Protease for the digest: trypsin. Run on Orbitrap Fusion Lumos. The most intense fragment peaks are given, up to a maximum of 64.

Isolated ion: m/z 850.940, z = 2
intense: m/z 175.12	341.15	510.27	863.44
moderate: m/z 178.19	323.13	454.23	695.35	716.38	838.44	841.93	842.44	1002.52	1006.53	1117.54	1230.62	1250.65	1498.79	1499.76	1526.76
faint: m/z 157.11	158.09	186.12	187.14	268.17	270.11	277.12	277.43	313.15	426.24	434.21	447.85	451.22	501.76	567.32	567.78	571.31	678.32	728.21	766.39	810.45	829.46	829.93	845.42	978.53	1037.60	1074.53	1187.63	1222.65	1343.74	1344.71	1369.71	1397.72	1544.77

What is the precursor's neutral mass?
The m/z less the proton mass (1.00728), all multiplied by 2, is 1699.865 Da.

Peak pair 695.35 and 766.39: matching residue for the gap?
The difference is 71.04, which corresponds to alanine (A), residue mass 71.04.

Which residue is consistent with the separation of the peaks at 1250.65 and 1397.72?
The separation is 147.07, consistent with phenylalanine (F) at residue mass 147.07.

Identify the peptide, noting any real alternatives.
[Gln->pyro-Glu]-QASALIDRPAPFFER
Confidence: 99%

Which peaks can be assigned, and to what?
157.11 y1-H2O, 158.09 y1-NH3, 175.12 y1, 270.11 b3, 277.12 internal-FE, 313.15 a4, 323.13 b4-H2O, 341.15 b4, 426.24 a5, 434.21 y3-NH3, 451.22 y3, 454.23 b5, 501.76 y8-NH3²⁺, 510.27 y8²⁺, 567.32 b6, 567.78 y9²⁺, 678.32 y5-NH3, 695.35 y5, 716.38 y12²⁺, 766.39 y6, 810.45 a8, 838.44 b8, 841.93 precursor-H2O²⁺, 842.44 precursor-NH3²⁺, 845.42 y7-H2O, 863.44 y7, 978.53 a10, 1002.52 y8-NH3, 1006.53 b10, 1117.54 y9-NH3, 1222.65 a12, 1230.62 y10-NH3, 1250.65 b12, 1397.72 b13, 1526.76 b14

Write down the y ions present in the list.
y1, y3, y5, y6, y7, y8, y9 and y12.